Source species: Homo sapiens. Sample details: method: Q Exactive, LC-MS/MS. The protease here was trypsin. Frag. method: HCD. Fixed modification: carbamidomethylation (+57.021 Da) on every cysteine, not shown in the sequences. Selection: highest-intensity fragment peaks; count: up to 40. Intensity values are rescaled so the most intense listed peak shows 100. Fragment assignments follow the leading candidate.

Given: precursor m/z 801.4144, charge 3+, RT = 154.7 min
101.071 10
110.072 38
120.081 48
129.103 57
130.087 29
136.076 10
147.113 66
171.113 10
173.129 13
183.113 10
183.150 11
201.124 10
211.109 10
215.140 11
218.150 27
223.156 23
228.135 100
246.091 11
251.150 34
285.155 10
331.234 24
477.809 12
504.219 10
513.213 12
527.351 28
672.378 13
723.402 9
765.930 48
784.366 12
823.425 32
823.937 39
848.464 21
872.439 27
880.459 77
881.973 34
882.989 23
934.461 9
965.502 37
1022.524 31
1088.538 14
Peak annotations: 147.113 (y1), 218.150 (y2), 331.234 (y3), 527.351 (y5), 477.809 (y9^2+), 765.930 (y15^2+), 823.425 (y16^2+), 880.459 (y17^2+), 965.502 (y19^2+), 1022.524 (y20^2+), 228.135 (b2), 129.103 (y1-H2O), 130.087 (y1-NH3), 201.124 (y2-NH3), 211.109 (b2-NH3), 513.213 (b5-NH3), 171.113 (internal GI), 246.091 (internal NM), 285.155 (internal NGI)
Peptide call: INMNGINN[+0.9840]SSGMVDARSIPVLAK, 0.90; alternatively INMNGIN[+0.9840]NSSGMVDARSIPVLAK, 0.05
The doubt is over which residue is modified.
Mods: deamidation on N8; Calculated monoisotopic mass: 2401.2094 Da; Precursor error: +5.0 ppm; Share of listed intensity explained: 60%; Bond coverage: 11 of 22; Protein's organism: Homo sapiens; Neutral mass: 2401.221 Da